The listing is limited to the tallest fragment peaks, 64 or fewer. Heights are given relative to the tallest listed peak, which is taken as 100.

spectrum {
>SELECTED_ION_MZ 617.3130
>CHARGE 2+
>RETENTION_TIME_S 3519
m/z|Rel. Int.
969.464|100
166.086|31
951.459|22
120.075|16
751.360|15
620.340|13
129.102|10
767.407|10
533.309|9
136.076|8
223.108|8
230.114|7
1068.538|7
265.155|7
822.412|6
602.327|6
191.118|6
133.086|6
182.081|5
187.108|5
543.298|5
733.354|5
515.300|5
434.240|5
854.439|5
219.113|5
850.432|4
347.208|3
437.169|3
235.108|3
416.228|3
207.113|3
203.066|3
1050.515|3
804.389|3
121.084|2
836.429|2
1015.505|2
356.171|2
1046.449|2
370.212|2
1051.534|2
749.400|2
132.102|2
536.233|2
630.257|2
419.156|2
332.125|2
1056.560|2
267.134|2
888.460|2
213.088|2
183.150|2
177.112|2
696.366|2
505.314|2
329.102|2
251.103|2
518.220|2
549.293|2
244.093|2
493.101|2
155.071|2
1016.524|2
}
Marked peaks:
166.086  y1
265.155  y2
1015.505  y9
219.113  b2
347.208  b3
434.240  b4
533.309  b5
620.340  b6
767.407  b7
854.439  b8
969.464  b9
1068.538  b10
416.228  b4-H2O
515.300  b5-H2O
602.327  b6-H2O
749.400  b7-H2O
836.429  b8-H2O
951.459  b9-H2O
1050.515  b10-H2O
191.118  a2
505.314  a5
187.108  internal SV
203.066  internal SD
207.113  internal SF-CO
235.108  internal SF
437.169  internal SFSD
Possible sequences:
1) FAKSVSFSDVF (secure)
Mods: none | Molecular formula: C59H84N12O17 | Monoisotopic mass: 1232.6077 Da | Error: +3.0 ppm | Backbone bonds with an ion: 9 of 10 | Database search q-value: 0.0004 | Protein: NADH dehydrogenase [ubiquinone] 1 beta subcomplex subunit 3 (NDUFB3, O43676) | Location: 57-67 | Taxon: Homo sapiens | Order taken from the database: F1-A2

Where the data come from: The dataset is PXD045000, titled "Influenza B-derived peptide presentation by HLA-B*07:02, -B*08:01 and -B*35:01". Derived from Homo sapiens. Recorded for this sample: strain: C1R.B*35:01; material: B-lymphoblastoid cells; genotype: transfected with HLA-B*35:01; treatment: uninfected; extract: HLA class I peptides immunopurified with W6/32 antibody; fraction: pool 9. A protease was not used on the sample before the peptides were measured. The measurements were made on Q Exactive.